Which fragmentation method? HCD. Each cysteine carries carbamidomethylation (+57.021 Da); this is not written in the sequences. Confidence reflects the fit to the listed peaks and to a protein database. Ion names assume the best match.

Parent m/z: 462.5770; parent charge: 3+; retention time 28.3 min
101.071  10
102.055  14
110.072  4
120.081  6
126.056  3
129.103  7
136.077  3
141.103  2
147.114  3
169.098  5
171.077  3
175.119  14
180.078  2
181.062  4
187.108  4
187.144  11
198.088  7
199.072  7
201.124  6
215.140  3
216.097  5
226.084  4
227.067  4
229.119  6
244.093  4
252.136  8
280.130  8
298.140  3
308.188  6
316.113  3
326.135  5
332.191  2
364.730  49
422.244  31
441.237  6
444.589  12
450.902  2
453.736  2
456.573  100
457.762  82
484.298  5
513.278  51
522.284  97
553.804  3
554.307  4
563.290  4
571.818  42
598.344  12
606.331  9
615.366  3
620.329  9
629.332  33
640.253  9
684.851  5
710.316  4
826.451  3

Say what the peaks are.
175.12 = y1; 615.37 = y5; 308.19 = y5^2; 364.73 = y6^2; 422.24 = y7^2; 457.76 = y8^2; 522.28 = y9^2; 571.82 = y10^2; 629.33 = y11^2; 244.09 = b2; 484.30 = y4-NH3; 598.34 = y5-NH3; 826.45 = y7-NH3; 513.28 = y9-H2O^2; 620.33 = y11-H2O^2; 226.08 = b2-H2O; 227.07 = b2-NH3; 326.14 = b3-NH3; 640.25 = b6-H2O; 101.07 = a1; 216.10 = a2; 456.57 = prec-H2O^3; 201.12 = int(VE-CO); 229.12 = int(VE); 316.11 = int(EAD); 102.06 = immonium E

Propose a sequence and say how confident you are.
QN[+0.9840]VEADINGLRR
Reliability: confident
Next best: n/a

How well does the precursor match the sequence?
The error is +2.4 ppm relative to the theoretical m/z of 462.5759.

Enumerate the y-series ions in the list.
y1, y5, y6, y7, y8, y9, y10 and y11.

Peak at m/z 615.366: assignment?
The ion y5 gives the peak at m/z 615.366; it corresponds to the last 5 residues (NGLRR), charge 1+.

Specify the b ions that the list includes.
b2.